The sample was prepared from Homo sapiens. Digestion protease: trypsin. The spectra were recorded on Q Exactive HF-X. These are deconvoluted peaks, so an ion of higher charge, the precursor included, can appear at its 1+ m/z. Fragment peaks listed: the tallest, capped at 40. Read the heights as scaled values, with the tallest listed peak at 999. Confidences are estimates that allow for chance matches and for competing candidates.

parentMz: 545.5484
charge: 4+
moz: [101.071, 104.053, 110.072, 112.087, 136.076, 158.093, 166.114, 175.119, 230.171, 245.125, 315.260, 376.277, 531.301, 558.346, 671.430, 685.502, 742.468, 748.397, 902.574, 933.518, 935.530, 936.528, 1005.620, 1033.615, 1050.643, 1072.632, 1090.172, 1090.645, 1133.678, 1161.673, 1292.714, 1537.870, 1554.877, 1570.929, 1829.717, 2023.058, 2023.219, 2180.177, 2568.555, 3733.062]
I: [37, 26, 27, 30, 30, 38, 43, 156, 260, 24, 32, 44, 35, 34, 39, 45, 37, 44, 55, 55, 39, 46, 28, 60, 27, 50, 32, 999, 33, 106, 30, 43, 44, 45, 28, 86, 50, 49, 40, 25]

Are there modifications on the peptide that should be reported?
Yes: a TMT 6/10/11-plex tag on the N-terminus and a TMT 6/10/11-plex tag on K2.

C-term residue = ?
Arginine, written R.

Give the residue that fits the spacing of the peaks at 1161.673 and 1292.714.
With a residue mass of 131.040, methionine (M) matches the gap of 131.041.

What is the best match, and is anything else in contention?
1) (+229.16)-VK(+229.16)ESMQMQVEAERR: firm, 99%

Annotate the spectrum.
101.071,imm Q
104.053,imm M
112.087,imm R-17
158.093,y1-17
166.114,y2^2
175.119,y1
230.171,tag ion
531.301,y4
902.574,b4
1005.620,a5
1033.615,b5
1133.678,a6
1161.673,b6
1292.714,b7

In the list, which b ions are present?
b4, b5, b6 and b7.